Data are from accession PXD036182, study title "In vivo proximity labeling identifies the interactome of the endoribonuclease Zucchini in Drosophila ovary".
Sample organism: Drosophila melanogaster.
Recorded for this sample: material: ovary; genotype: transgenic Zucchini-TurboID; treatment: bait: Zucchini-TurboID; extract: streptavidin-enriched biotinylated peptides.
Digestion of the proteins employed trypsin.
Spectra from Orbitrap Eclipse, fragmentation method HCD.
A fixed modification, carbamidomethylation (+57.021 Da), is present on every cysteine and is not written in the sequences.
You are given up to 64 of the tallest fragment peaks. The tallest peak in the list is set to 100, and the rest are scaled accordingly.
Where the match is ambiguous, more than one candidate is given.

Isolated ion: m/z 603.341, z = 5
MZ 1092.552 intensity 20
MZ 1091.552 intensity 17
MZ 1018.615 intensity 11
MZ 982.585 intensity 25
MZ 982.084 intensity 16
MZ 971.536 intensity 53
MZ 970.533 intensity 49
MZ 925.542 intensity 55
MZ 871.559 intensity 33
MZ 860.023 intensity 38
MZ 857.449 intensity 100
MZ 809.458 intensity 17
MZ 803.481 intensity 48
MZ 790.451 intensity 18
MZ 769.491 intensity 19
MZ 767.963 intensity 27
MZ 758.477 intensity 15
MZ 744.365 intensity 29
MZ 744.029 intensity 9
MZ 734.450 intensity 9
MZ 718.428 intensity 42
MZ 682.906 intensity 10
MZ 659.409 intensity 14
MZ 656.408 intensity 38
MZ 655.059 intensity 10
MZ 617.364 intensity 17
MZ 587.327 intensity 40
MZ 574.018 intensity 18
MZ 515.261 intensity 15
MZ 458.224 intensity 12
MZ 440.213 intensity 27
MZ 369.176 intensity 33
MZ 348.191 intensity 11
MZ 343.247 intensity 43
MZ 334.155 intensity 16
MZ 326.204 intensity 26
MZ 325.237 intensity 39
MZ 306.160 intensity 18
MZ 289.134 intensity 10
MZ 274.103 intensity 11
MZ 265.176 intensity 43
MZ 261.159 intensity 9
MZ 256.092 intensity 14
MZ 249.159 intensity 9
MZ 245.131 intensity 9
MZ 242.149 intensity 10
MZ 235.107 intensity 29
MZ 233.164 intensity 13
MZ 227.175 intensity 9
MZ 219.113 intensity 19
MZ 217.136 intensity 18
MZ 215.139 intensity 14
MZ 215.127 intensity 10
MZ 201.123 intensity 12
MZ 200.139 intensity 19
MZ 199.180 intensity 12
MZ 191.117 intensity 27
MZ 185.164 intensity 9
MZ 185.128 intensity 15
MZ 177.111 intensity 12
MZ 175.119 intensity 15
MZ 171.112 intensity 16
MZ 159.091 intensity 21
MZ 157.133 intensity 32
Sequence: GSELAIYGTSAIMLAVAYAKRKPAYLVR (fairly confident)
Modifications: none
Calculated monoisotopic mass: 3011.6630 Da
Intensity explained: 29%
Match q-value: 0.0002
Protein match: GH17623p (CG3364, Q7K332)
Order not fixed by the main ion series: G1-E3, L4-A5, I6-A11, V16-A17, Y18-K22, P23-V27
Peaks accounted for:
175.119,y1
242.149,internal AVA
256.092,b3-H2O
274.103,b3
348.191,internal AIY
369.176,b4-H2O
440.213,b5-H2O
458.224,b5
617.364,y16^3
655.059,y17^3
682.906,y11^2
718.428,y6
767.963,y13^2
803.481,y14^2
860.023,y15^2
925.542,y16^2
982.084,y17^2
982.585,y17^2 M+1